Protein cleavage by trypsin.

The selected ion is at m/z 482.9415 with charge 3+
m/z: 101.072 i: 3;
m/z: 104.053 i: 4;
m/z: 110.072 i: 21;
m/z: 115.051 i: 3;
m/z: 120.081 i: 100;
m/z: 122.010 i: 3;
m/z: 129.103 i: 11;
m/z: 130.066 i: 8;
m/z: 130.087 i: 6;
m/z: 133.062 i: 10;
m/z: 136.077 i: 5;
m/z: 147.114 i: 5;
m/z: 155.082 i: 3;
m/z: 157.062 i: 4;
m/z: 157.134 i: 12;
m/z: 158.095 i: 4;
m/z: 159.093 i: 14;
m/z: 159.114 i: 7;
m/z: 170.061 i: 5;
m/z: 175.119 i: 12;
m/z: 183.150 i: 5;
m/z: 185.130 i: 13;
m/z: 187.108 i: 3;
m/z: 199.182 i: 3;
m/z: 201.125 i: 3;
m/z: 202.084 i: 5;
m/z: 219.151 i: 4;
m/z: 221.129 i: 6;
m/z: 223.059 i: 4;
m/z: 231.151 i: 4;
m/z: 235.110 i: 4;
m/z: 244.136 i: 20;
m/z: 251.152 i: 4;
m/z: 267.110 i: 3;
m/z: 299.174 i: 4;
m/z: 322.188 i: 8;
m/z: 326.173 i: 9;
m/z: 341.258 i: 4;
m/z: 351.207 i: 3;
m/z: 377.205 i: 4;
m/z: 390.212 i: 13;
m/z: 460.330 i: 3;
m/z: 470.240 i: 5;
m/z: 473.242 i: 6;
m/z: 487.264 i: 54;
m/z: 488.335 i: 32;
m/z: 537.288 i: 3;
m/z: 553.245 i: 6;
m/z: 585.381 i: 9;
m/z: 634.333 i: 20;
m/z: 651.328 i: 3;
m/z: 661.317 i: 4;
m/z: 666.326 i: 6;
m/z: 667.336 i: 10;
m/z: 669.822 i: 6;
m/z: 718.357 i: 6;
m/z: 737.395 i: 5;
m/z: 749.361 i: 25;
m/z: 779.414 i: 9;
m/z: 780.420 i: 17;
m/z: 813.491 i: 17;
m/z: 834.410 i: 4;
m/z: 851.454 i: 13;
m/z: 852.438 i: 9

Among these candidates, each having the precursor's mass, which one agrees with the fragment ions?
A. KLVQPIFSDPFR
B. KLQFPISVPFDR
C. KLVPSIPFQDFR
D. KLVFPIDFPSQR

D. Matched b and y fragment ions: 3 for A, 1 for B, 3 for C and 9 for D.

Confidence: 0.99
Marked peaks:
mz,ion
101.07,immonium Q
120.08,immonium F
158.10,y(1)-NH3
175.12,y(1)
244.14,y(4)^2
326.17,int(PID)
341.26,b(3)
390.21,y(3)
470.24,y(4)-NH3
473.24,int(FPID)
487.26,y(4)
585.38,b(5)
634.33,y(5)
749.36,y(6)
813.49,b(7)